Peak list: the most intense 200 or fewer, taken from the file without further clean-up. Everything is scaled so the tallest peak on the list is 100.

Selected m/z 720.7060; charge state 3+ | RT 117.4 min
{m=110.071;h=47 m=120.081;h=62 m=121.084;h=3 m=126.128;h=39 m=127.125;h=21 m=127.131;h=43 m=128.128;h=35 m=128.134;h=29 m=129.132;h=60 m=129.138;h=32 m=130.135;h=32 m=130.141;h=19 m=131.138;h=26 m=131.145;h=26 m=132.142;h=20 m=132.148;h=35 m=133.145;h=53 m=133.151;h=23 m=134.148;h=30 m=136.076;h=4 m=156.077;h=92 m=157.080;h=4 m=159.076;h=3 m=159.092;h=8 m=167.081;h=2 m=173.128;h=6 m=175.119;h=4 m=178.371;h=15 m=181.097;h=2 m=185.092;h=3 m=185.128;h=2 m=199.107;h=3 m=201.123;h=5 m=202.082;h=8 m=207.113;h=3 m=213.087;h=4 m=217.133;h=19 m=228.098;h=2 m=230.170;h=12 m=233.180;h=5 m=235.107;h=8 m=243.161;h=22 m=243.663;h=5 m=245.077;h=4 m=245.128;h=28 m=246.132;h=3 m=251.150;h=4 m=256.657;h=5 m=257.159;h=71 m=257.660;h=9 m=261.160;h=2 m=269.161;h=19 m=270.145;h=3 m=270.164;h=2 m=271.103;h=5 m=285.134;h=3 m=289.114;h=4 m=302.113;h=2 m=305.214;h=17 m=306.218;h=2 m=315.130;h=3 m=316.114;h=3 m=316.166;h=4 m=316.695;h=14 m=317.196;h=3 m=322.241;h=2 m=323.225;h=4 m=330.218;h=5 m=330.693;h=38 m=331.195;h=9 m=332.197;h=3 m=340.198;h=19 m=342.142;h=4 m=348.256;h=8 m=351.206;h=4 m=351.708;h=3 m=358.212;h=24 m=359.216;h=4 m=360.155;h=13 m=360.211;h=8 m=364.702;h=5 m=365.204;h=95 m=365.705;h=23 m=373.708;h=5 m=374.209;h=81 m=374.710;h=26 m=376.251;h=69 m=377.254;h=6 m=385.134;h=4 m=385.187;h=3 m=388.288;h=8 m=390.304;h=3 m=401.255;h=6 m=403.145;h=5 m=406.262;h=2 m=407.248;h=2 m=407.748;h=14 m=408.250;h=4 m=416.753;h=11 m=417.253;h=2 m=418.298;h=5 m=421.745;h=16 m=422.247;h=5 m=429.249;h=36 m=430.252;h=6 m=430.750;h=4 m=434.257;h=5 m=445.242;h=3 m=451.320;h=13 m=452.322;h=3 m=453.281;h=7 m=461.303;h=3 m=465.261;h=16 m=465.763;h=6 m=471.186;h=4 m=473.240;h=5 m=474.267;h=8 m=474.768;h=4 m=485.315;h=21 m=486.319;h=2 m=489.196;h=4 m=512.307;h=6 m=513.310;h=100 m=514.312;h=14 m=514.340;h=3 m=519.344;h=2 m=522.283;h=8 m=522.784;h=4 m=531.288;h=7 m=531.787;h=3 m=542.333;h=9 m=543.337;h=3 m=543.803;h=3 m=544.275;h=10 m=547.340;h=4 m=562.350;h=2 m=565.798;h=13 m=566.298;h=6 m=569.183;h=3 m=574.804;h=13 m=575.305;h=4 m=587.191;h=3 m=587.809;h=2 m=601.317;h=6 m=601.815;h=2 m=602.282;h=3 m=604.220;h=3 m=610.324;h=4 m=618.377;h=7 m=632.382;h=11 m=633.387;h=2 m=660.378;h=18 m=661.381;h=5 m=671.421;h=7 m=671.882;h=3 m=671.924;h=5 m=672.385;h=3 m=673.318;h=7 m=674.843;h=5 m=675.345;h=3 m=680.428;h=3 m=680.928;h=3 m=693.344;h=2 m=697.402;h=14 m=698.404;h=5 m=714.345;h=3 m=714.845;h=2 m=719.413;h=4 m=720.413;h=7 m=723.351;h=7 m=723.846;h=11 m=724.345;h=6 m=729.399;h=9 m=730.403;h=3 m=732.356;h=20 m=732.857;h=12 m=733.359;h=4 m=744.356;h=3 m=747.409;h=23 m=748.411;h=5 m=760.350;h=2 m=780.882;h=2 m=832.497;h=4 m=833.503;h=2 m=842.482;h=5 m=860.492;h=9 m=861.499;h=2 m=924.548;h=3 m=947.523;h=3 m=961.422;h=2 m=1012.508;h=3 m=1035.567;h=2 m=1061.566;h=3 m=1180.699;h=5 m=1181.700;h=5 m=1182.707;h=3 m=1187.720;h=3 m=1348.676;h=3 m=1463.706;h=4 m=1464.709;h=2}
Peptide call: (tmtpro)-AHFSISNSAEDPFIAIH, 0.99
Theoretical neutral mass: 2159.0972 Da; Mass error: -0.5 ppm; Intensity explained: 84%; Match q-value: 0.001; Precursor neutral mass: 2159.096 Da; Residues whose order the peaks leave open: none
Explained peaks:
110.071  immonium H
120.081  immonium F
121.084  immonium F 13C
126.128  reporter ion
127.125  reporter ion
127.131  reporter ion
128.128  reporter ion
128.134  reporter ion
129.132  reporter ion
129.138  reporter ion
130.135  reporter ion
130.141  reporter ion
131.138  reporter ion
131.145  reporter ion
132.142  reporter ion
132.148  reporter ion
133.145  reporter ion
133.151  reporter ion
134.148  reporter ion
156.077  y1
157.080  y1 13C
159.076  int. SA
173.128  int. SI-CO
185.092  int. DP-CO
185.128  int. IA
201.123  int. SI
202.082  int. SN
207.113  int. FS-CO
213.087  int. DP
217.133  int. PF-CO
235.107  int. FS
245.077  int. ED
245.128  int. PF
246.132  int. PF 13C
251.150  y2-H2O
257.159  b2 2+
257.660  b2 2+ 13C
261.160  int. FI
269.161  y2
270.164  y2 13C
271.103  int. SNS-H2O
285.134  int. HF
289.114  int. SNS
305.214  tag ion
306.218  tag ion 13C
316.114  int. AED
330.693  b3 2+
331.195  b3 2+ 13C
332.197  int. FIA
340.198  y3
348.256  a1
358.212  int. PFI
359.216  int. PFI 13C
360.155  int. DPF
365.204  b4-H2O 2+
365.705  b4-H2O 2+ 13C
374.209  b4 2+
374.710  b4 2+ 13C
376.251  b1
377.254  b1 13C
403.145  int. SAED
421.745  b5-H2O 2+
422.247  b5-H2O 2+ 13C
429.249  int. PFIA
430.252  int. PFIA 13C
453.281  y4
465.261  b6-H2O 2+
465.763  b6-H2O 2+ 13C
473.240  int. DPFI
474.267  b6 2+
474.768  b6 2+ 13C
485.315  a2
486.319  a2 13C
489.196  int. EDPF
513.310  b2
514.312  b2 13C
522.283  b7-H2O 2+
522.784  b7-H2O 2+ 13C
531.288  b7 2+
531.787  b7 2+ 13C
542.333  int. PFIAI
543.337  int. PFIAI 13C
565.798  b8-H2O 2+
566.298  b8-H2O 2+ 13C
574.804  b8 2+
575.305  b8 2+ 13C
601.317  b9-H2O 2+
601.815  b9-H2O 2+ 13C
610.324  b9 2+
632.382  a3
633.387  a3 13C
660.378  b3
661.381  b3 13C
674.843  b10 2+
675.345  b10 2+ 13C
697.402  y6
698.404  y6 13C
719.413  a4
723.351  b11-H2O 2+
723.846  b11-NH3 2+
724.345  b11-NH3 2+ 13C
729.399  b4-H2O
730.403  b4-H2O 13C
732.356  b11 2+
732.857  b11 2+ 13C
733.359  b11 2+ 13C2
747.409  b4
748.411  b4 13C
780.882  b12 2+
832.497  a5
833.503  a5 13C
842.482  b5-H2O
860.492  b5
861.499  b5 13C
947.523  b6
1012.508  y9
1061.566  b7
1348.676  b10
1463.706  b11
1464.709  b11 13C

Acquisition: Species sampled: Mus musculus. Digestion: trypsin. Acquisition: HCD on Orbitrap Fusion Lumos.